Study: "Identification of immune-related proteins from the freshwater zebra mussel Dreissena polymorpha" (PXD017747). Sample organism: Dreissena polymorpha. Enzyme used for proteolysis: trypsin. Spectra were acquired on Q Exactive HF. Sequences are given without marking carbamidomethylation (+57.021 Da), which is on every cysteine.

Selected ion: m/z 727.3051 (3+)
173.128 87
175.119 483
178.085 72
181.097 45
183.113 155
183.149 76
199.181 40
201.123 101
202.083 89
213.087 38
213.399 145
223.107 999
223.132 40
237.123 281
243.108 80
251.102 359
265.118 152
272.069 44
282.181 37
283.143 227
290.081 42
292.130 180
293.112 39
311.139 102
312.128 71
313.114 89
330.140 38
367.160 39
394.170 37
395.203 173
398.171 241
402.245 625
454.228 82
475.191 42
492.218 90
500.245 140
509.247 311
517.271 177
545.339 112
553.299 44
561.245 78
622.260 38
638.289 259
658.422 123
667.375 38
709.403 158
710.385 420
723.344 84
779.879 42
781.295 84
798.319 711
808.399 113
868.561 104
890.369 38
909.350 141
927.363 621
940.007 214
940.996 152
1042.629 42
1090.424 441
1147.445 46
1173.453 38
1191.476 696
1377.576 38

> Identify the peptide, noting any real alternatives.
1) SYFYQNSVTYECENGYR	0.99

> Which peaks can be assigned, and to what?
223.11 -> a2; 798.32 -> y6; 1191.48 -> y9; 927.36 -> y7; 175.12 -> y1; 1090.42 -> y8; 251.10 -> b2; 509.25 -> y4; 237.12 -> TY-CO internal; 638.29 -> y5; 398.17 -> b3; 283.14 -> YF-CO internal; 292.13 -> YQ internal; 395.20 -> y3; 183.11 -> VT-H2O internal; 265.12 -> TY internal; 909.35 -> y7-H2O; 311.14 -> YF internal; 201.12 -> VT internal; 492.22 -> y4-NH3; 202.08 -> NS internal; 173.13 -> VT-CO internal; 781.30 -> y6-NH3; 243.11 -> QN internal; 312.13 -> QNS-H2O internal; 272.07 -> EC-H2O internal; 290.08 -> EC internal; 293.11 -> YE internal; 1173.45 -> y9-H2O; 330.14 -> QNS internal; 890.37 -> b7; 1377.58 -> y11

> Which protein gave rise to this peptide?
Sushi, von Willebrand factor type A, EGF and pentraxin domain-containing protein 1 (DPMN_082738, A0A9D3Y9T2), residues 2037 to 2053.